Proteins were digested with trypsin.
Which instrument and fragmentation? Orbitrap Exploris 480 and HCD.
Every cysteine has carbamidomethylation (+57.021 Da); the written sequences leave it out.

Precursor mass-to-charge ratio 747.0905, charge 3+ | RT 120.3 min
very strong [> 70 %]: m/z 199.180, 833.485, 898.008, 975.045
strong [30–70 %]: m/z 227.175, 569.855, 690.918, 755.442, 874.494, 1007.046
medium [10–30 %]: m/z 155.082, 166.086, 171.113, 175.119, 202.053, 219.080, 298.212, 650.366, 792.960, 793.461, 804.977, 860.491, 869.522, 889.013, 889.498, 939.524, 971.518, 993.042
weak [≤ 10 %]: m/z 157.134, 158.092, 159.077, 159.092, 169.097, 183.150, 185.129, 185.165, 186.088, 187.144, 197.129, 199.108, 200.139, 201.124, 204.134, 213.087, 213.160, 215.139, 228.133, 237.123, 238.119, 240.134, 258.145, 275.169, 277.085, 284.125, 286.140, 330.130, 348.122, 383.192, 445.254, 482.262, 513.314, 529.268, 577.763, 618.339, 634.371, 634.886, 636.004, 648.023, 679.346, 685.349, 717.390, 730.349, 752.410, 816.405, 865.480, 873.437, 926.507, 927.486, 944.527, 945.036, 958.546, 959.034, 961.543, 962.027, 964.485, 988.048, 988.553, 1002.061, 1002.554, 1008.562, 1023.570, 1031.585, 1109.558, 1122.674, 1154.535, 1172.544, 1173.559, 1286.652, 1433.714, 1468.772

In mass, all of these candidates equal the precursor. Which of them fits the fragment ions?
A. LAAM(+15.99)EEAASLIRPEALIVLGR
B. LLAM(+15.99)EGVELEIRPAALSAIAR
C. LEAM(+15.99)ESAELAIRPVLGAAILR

B; LLAM(+15.99)EGVELEIRPAALSAIAR. Tally of matched b and y ions: 3 for A, 15 for B and 1 for C.

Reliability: almost certain
Peak identities:
833.485,y16 2+
975.045,y19-CH4SO 2+
898.008,y17 2+
199.180,a2
227.175,b2
755.442,y14 2+
690.918,y13 2+
1007.046,y19 2+
569.855,y11 2+
939.524,y18-CH4SO 2+
175.119,y1
971.518,y18 2+
889.498,y17-NH3 2+
804.977,y15 2+
869.522,y9
219.080,int. AM(+15.99)
298.212,b3
889.013,y17-H2O 2+
988.553,b19-H2O 2+
634.371,y12 2+
277.085,int. M(+15.99)E
513.314,y10 2+
157.134,int. LA-CO
348.122,int. AM(+15.99)E
169.097,int. PA
240.134,int. PAA
185.129,int. LA
159.077,int. SA
201.124,int. LS
286.140,int. EGV
445.254,b4
648.023,y18 3+
158.092,y1-NH3